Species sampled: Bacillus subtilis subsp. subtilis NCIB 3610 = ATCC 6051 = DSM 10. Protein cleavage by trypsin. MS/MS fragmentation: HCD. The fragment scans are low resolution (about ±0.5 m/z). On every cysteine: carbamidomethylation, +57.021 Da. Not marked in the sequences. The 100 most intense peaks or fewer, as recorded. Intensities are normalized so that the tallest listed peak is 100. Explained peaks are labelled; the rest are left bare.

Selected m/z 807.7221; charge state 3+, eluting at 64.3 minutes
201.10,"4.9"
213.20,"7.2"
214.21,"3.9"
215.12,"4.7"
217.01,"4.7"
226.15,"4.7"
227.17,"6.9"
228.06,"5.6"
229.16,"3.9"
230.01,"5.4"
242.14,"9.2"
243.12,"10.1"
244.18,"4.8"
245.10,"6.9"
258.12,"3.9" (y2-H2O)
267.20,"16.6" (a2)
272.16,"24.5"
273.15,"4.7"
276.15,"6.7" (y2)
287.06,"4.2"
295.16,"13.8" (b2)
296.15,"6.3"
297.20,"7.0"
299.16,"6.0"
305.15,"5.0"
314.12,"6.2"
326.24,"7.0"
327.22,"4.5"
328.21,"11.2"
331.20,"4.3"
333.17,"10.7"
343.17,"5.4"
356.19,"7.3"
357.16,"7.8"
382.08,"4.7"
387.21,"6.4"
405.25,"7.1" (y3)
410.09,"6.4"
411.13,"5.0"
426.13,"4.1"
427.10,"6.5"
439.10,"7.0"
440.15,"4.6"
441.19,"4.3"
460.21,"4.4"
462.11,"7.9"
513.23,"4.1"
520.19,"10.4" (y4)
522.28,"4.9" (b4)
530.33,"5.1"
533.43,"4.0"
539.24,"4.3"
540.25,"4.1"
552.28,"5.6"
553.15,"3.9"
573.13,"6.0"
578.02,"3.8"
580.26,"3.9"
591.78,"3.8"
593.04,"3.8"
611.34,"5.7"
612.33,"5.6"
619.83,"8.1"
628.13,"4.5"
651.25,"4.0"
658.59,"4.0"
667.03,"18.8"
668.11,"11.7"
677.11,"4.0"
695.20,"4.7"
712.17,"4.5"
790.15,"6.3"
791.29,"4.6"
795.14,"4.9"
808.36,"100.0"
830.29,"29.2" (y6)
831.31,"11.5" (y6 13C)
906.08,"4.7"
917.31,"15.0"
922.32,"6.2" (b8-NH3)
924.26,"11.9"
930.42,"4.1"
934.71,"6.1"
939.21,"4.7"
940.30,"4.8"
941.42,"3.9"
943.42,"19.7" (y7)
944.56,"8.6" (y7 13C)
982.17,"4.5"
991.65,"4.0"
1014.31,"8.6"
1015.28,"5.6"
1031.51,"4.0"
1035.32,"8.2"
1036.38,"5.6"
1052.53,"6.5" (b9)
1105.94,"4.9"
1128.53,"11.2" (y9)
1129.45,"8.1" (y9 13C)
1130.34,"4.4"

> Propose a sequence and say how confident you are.
FFLNMNDGIIQNALYFDEEK (confident, 99%)